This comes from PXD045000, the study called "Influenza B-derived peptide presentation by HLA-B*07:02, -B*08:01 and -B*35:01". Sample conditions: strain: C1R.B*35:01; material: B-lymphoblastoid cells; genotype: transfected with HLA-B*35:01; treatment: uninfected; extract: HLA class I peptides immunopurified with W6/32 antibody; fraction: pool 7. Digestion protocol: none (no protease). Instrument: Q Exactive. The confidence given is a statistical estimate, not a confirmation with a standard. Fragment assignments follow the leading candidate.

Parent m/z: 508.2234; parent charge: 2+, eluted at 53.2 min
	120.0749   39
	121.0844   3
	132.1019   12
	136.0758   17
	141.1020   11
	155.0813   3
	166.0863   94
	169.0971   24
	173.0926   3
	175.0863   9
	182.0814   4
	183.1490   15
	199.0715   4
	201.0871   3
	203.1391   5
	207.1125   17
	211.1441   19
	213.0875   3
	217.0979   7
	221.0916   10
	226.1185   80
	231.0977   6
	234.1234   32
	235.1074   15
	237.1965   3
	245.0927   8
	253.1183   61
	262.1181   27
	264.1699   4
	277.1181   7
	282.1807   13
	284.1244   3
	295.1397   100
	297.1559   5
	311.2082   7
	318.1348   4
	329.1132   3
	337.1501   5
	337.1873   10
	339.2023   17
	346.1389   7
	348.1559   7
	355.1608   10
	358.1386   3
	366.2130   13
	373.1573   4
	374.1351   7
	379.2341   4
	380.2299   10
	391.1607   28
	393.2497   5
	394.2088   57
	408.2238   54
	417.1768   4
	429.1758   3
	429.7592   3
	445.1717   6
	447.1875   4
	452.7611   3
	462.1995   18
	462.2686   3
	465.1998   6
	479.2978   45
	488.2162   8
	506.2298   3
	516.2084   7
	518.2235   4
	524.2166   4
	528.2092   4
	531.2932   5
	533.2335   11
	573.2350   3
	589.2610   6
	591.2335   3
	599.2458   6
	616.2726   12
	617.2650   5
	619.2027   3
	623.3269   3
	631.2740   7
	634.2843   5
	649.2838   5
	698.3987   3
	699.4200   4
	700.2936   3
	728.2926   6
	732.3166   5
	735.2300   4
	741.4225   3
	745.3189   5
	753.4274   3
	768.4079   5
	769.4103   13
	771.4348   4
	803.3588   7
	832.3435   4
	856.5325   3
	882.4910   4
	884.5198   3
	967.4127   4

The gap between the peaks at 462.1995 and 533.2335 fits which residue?
The difference is 71.0340, which corresponds to alanine (A), residue mass 71.0371.

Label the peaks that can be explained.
[(166.0863, "y1 +F"), (253.1183, "y2 +S"), (262.1181, "b2 +NF"), (391.1607, "b3 +E"), (462.1995, "b4 +A"), (533.2335, "b5 +A"), (634.2843, "b6 +T"), (235.1074, "y2-H2O"), (465.1998, "y4-H2O"), (245.0927, "b2-NH3"), (374.1351, "b3-NH3"), (445.1717, "b4-NH3"), (516.2084, "b5-NH3"), (616.2726, "b6-H2O"), (617.2650, "b6-NH3"), (745.3189, "b7-H2O"), (832.3435, "b8-H2O"), (234.1234, "a2"), (348.1559, "internal-FEA")]

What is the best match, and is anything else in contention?
NFEAATESF
ID confidence: 99%

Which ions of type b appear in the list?
b2, b3, b4, b5 and b6.